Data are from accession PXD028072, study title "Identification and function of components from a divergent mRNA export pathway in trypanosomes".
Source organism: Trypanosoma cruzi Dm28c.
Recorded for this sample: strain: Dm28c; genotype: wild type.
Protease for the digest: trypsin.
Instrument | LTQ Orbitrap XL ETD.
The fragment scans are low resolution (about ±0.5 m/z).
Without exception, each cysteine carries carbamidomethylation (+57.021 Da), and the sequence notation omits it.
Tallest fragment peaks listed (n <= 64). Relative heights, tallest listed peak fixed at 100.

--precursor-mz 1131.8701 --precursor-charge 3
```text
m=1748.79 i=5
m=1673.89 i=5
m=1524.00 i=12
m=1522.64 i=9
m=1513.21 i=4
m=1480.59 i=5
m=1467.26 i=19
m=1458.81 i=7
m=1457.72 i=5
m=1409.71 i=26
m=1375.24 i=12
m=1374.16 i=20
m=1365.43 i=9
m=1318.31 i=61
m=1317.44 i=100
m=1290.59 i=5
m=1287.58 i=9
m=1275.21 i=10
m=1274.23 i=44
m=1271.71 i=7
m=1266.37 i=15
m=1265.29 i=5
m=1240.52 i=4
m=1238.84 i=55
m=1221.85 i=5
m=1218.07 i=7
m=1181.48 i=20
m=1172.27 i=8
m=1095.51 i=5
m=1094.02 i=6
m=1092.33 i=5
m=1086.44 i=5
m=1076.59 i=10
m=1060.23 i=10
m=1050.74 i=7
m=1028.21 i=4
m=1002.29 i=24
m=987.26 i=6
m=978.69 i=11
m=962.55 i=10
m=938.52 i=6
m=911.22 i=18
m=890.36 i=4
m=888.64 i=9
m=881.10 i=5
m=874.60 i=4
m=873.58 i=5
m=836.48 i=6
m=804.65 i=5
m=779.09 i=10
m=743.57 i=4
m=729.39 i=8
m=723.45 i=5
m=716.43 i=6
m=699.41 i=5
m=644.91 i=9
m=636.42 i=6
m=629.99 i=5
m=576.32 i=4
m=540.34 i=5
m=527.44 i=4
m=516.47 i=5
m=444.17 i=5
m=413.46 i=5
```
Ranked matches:
1) TGSSQDALSADEIDALFDVLDREN[+0.9840]TGSIPAER 55%
Marked peaks: y24(2+) = 1317.44, y22(2+) = 1238.84, y23(2+) = 1274.23, y26(2+) = 1409.71, y18(2+) = 1002.29, y21(2+) = 1181.48, y25(2+) = 1374.16, y27(2+) = 1467.26, y27(3+) = 978.69, y19(2+) = 1060.23, b16-18(2+) = 779.09, y28-18(2+) or y28-17(2+) = 1522.64, y25-18(2+) = 1365.43, y21-18(2+) = 1172.27, y7 = 729.39, y13 = 1458.81, y23-18(2+) = 1265.29, b5-17 = 444.17, b6 = 576.32